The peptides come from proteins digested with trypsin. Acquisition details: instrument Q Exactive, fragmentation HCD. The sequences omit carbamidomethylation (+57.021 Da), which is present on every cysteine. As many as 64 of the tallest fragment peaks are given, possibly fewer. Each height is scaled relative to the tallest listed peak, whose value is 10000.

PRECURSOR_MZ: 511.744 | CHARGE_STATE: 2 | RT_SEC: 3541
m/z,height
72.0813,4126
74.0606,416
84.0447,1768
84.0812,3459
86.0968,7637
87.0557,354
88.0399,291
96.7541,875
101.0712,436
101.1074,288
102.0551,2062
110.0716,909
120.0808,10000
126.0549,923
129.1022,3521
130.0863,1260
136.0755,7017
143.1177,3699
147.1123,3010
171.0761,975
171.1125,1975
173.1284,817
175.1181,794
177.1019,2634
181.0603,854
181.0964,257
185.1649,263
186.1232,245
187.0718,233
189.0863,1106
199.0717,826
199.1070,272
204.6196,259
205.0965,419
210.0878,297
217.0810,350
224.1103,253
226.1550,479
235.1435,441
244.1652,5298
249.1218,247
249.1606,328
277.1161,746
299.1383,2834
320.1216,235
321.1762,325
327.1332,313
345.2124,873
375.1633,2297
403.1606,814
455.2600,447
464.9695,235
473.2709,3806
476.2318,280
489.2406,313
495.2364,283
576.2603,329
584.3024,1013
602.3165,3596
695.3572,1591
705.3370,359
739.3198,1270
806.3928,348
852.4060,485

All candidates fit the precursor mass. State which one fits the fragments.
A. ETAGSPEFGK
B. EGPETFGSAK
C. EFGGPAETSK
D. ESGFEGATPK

D, sequence ESGFEGATPK. Matched b and y ion counts: 1 for A, 2 for B, 2 for C and 6 for D.

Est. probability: 99%
Matched peaks:
| m/z | ion |
|---|---|
| 147.1123 | y1 |
| 244.1652 | y2 |
| 345.2124 | y3 |
| 473.2709 | y5 |
| 602.3165 | y6 |
| 217.0810 | b2 |
| 129.1022 | y1-18 |
| 130.0863 | y1-17 |
| 226.1550 | y2-18 |
| 455.2600 | y5-18 |
| 584.3024 | y6-18 |
| 199.0717 | b2-18 |
| 403.1606 | b4-18 |
| 102.0551 | a1 |
| 189.0863 | a2 |
| 74.0606 | Imm-T |
| 84.0447 | Imm-E-18 |
| 84.0812 | Imm-K-17 |
| 101.1074 | Imm-K |
| 120.0808 | Imm-F |